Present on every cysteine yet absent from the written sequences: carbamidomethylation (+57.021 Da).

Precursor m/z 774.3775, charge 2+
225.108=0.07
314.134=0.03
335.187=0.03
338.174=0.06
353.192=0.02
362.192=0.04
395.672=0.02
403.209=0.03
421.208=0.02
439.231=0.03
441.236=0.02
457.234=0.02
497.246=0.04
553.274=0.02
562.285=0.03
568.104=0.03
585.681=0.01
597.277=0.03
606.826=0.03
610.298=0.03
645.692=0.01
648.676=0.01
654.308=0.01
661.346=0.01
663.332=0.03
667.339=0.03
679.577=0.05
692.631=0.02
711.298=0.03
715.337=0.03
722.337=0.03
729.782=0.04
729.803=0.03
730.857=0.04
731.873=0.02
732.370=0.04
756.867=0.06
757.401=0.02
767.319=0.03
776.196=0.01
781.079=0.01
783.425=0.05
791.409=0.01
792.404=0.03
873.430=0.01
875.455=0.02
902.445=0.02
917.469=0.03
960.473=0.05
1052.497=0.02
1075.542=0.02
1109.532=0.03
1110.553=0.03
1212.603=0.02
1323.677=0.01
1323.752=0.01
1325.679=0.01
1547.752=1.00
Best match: SHITGGGFYENIPR
Reliability: moderate
Other candidates: none found
Observed mass: 1546.740 Da
Ions assigned:
225.108=0.07 = ?
314.134=0.03 = ?
335.187=0.03 = ?
338.174=0.06 = ?
353.192=0.02 = ?
362.192=0.04 = ?
395.672=0.02 = ?
403.209=0.03 = ?
421.208=0.02 = ?
439.231=0.03 = b4
441.236=0.02 = ?
457.234=0.02 = ?
497.246=0.04 = ?
553.274=0.02 = b6
562.285=0.03 = ?
568.104=0.03 = ?
585.681=0.01 = ?
597.277=0.03 = y11-NH3^2
606.826=0.03 = ?
610.298=0.03 = b7
645.692=0.01 = ?
648.676=0.01 = ?
654.308=0.01 = ?
661.346=0.01 = ?
663.332=0.03 = ?
667.339=0.03 = ?
679.577=0.05 = ?
692.631=0.02 = ?
711.298=0.03 = ?
715.337=0.03 = ?
722.337=0.03 = ?
729.782=0.04 = ?
729.803=0.03 = ?
730.857=0.04 = y13^2
731.873=0.02 = ?
732.370=0.04 = ?
756.867=0.06 = ?
757.401=0.02 = ?
767.319=0.03 = ?
776.196=0.01 = ?
781.079=0.01 = ?
783.425=0.05 = ?
791.409=0.01 = y6
792.404=0.03 = ?
873.430=0.01 = ?
875.455=0.02 = ?
902.445=0.02 = ?
917.469=0.03 = ?
960.473=0.05 = ?
1052.497=0.02 = y9
1075.542=0.02 = ?
1109.532=0.03 = y10
1110.553=0.03 = ?
1212.603=0.02 = ?
1323.677=0.01 = y12
1323.752=0.01 = ?
1325.679=0.01 = ?
1547.752=1.00 = ?

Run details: Proteins were cut into peptides with trypsin.